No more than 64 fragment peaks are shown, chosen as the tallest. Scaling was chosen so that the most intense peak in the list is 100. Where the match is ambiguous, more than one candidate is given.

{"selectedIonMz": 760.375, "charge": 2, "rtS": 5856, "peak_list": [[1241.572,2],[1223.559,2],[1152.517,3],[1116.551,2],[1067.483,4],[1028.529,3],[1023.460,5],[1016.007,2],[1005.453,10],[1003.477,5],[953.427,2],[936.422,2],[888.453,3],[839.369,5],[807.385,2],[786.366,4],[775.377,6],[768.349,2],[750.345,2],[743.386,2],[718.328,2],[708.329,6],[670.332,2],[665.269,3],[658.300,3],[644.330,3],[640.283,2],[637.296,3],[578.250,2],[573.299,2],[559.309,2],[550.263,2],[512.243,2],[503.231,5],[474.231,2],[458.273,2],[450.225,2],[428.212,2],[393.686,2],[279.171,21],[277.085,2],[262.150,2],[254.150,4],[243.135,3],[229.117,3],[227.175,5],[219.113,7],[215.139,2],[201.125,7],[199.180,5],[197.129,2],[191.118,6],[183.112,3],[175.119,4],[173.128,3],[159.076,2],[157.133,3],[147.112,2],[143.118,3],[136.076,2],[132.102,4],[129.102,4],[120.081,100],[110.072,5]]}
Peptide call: LSASSLTM(ox)ESFAFL
Chance of being right: 99%
Mods: oxidation on M8 | Formula: C68H106N14O23S | Calculated mass: 1518.7276 Da | Bonds covered: 7 of 13 | Source protein: Heterogeneous nuclear ribonucleoprotein U (HNRNPU, Q00839) | Protein's organism: Homo sapiens | Measured neutral mass: 1518.735 Da | Order not fixed by the main ion series: L1-S2, A3-L6, T7-M8, F11-A12
Fragment ions:
120.081 → F immonium
132.102 → y1
159.076 → internal-SA
173.128 → a2
183.112 → b2-H2O
191.118 → internal-FA-CO
197.129 → internal-LT-H2O
201.125 → b2
215.139 → internal-LT
219.113 → internal-FA
254.150 → b3-H2O
277.085 → internal-M(ox)E
279.171 → y2
428.212 → b5-H2O
559.309 → b6
807.385 → b8
936.422 → b9
1005.453 → b10-H2O
1023.460 → b10
1152.517 → b11-H2O
1223.559 → b12-H2O
1241.572 → b12

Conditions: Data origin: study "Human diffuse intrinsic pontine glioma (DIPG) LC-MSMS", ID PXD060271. The material is from Homo sapiens. Sample details: material: cells; extract: anti-Flag immunoprecipitation. The sample was digested using trypsin. The spectra come from Q Exactive HF, and fragmentation was by HCD.